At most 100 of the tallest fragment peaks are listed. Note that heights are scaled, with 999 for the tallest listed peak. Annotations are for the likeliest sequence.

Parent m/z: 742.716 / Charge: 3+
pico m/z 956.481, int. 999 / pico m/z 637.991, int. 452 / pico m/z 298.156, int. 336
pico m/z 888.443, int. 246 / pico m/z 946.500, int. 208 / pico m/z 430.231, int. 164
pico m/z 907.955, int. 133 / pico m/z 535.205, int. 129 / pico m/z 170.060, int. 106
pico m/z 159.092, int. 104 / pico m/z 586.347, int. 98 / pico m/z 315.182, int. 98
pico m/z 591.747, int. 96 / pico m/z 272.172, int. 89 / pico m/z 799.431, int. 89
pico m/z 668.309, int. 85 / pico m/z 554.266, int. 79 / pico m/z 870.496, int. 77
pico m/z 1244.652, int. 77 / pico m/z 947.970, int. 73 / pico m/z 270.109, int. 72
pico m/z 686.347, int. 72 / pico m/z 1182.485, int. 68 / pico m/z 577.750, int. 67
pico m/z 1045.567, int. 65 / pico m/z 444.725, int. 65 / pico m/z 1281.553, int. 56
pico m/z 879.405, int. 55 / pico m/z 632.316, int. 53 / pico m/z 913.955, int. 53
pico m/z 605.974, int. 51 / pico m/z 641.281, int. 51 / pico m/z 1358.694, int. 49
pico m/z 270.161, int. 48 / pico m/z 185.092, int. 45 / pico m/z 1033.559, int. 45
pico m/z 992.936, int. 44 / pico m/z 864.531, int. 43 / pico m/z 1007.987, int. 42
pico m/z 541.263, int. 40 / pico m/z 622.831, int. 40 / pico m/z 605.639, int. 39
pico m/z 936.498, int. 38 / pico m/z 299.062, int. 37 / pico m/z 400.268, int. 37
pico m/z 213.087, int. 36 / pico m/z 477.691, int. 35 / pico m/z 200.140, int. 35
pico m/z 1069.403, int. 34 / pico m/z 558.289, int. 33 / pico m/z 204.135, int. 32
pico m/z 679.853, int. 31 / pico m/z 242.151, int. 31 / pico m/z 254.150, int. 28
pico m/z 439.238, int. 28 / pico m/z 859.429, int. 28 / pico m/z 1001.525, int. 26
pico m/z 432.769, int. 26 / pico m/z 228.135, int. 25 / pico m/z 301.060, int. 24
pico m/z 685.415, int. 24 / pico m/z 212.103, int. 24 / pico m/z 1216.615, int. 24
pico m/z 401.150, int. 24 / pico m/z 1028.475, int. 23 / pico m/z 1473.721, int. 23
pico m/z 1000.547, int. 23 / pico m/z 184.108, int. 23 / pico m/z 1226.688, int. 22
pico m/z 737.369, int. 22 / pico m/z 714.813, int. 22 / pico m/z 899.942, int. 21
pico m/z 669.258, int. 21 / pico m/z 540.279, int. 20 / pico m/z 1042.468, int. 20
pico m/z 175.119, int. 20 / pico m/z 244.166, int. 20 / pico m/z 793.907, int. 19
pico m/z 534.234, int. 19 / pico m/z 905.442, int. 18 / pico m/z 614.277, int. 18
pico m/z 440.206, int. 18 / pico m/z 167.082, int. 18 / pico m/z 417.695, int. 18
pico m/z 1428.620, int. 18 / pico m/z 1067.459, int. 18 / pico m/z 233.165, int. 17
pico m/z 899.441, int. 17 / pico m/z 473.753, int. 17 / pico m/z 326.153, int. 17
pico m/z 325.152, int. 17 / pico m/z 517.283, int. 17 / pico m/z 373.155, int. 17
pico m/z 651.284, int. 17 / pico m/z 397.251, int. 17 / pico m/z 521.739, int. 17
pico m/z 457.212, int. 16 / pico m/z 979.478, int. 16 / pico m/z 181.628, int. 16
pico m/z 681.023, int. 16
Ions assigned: 159.092 is immonium W, 175.119 is y1, 184.108 is int(NP-CO), 212.103 is int(NP), 272.172 is y2, 298.156 is b2-NH3, 315.182 is b2, 326.153 is int(PPM), 400.268 is y3, 439.238 is int(PPMI), 457.212 is int(PMID), 517.283 is y8^2, 554.266 is int(PPMID), 586.347 is y4, 605.639 is y15^3, 605.974 is y15^3 isotope, 622.831 is y10^2, 637.991 is y16^3, 668.309 is int(PPMIDN), 679.853 is y11^2, 685.415 is y5, 737.369 is y12^2, 793.907 is y13^2, 859.429 is y14^2, 870.496 is y7, 899.441 is y15-NH3^2, 899.942 is y15-NH3^2 isotope, 907.955 is y15^2, 947.970 is y16-NH3^2, 956.481 is y16^2, 1033.559 is y8, 1244.652 is y10, 1358.694 is y11, 1473.721 is y12
Peptide call: WKPPMIDNPNYQGVWKPR [secure, 99%]
Mods: none
Intensity explained: 53%
Bonds covered: 14 of 17
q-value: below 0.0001
Residues the ladder does not order: W1-K2, P9-N10, Q12-G13
Probable second peptide in the scan: DPGMSQSHNDLVFLQQPEGK, 3+, precursor 743.02. Ions: 204.135 is y2, 213.087 is b2, 270.109 is b3, 401.150 is b4, 430.231 is y4, 558.289 is y5, 686.347 is y6, 799.431 is y7, 946.500 is y8, 1045.567 is y9, 1069.403 is b10, 1182.485 is b11, 1281.553 is b12, 1428.620 is b13

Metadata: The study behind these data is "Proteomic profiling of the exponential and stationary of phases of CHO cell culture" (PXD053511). The sample is from Cricetulus griseus. Experimental condition: strain: CHO-K1GS (non-antibody producing); material: cell pellet; medium: CD FortiCHO with 4 mM L-glutamine; treatment: cycloheximide before harvest; dose: 100 µg/ml for 5 min; time: 96 h (exponential phase). The peptides come from proteins digested with trypsin. Acquisition details: instrument Orbitrap Eclipse, fragmentation HCD.